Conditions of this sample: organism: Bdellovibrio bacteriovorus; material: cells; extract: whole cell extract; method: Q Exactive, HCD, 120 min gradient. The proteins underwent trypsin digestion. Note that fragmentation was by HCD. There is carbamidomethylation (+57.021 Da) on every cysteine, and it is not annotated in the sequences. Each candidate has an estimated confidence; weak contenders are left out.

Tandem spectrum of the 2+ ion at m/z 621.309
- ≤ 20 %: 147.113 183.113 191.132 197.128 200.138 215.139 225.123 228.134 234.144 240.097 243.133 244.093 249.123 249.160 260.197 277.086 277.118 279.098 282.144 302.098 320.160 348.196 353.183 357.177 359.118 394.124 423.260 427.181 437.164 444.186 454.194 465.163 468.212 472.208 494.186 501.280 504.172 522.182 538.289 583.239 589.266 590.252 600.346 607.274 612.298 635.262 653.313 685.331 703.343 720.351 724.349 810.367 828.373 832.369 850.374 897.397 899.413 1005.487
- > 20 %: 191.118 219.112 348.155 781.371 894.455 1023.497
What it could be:
  AFEIGADDYIK	0.99
Mods: none; Elemental formula: C57H84N12O19; Calculated mass: 1240.5976 Da; Bond coverage: 9 of 10; Residues the ladder does not order: A1-F2
Marked peaks:
mz,ion
147.11,y(1)
191.12,a(2)
215.14,int EI-CO
219.11,b(2)
225.12,int EI-H2O
243.13,int EI
244.09,int GAD
249.12,int FE-CO
260.20,y(2)
277.12,int FE
279.10,int DY
302.10,int ADD
320.16,a(3)
348.16,b(3)
357.18,int IGAD
359.12,int GADD
394.12,int DDY
423.26,y(3)
465.16,int ADDY
538.29,y(4)
612.30,precursor-H2O(2+)
653.31,y(5)
724.35,y(6)
781.37,y(7)
894.46,y(8)
1005.49,y(9)-H2O
1023.50,y(9)